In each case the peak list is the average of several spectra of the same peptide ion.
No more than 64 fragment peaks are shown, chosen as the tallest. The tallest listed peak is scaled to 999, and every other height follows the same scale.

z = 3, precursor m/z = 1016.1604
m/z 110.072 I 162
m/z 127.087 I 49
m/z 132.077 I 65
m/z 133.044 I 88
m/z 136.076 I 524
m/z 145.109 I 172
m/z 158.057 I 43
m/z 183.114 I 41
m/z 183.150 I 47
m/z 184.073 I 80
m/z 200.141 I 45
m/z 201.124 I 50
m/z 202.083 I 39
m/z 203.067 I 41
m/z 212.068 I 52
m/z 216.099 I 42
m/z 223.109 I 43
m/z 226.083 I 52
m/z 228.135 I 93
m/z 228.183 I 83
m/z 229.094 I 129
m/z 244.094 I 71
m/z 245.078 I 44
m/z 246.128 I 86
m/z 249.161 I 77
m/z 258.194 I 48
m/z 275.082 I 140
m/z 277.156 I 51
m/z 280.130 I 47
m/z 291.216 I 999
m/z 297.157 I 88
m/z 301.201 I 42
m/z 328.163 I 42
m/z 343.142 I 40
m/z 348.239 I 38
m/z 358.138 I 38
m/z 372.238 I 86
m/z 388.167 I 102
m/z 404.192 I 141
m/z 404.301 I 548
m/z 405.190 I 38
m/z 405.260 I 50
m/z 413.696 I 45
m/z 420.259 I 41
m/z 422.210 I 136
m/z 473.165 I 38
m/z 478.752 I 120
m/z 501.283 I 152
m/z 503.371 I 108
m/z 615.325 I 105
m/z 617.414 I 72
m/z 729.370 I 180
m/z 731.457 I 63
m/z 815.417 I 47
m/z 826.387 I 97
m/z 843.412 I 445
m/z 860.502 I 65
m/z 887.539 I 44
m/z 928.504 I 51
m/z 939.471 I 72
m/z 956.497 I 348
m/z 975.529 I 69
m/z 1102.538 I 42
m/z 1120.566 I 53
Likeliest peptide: (+144.10)-LNENNNLYLNC(+57.02)LSDSYDENNVIK(+144.10)
P(correct): 99%
Monoisotopic mass: 3045.4593 Da; Bonds covered: 14 of 22
Identified fragments: Imm-C(cam) 133.044, Imm-Y 136.076, tag ion 145.109, int. LS-H2O 183.114, int. NL-CO 200.141, int. LS 201.124, int. SD 203.067, int. NE-CO 216.099, int. NE-H2O 226.083, int. NL 228.135, int. NN 229.094, int. NE 244.094, int. DE 245.078, int. LY-CO 249.161, b1 258.194, int. NC(+57.02) 275.082, int. LY 277.156, y1 291.216, int. NNV 328.163, int. NNN 343.142, int. NEN 358.138, b2 372.238, int. LNC(+57.02) 388.167, y2 404.301, int. DENN 473.165, b3 501.283, y3 503.371, b4 615.325, y4 617.414, b5 729.370, y5 731.457, a6 815.417, b6-NH3 826.387, b6 843.412, y6 860.502, a7 928.504, b7-NH3 939.471, b7 956.497, y7 975.529, y17++ 1102.538

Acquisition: The sample was taken from Plasmodium falciparum. The peptide ions were fragmented by HCD.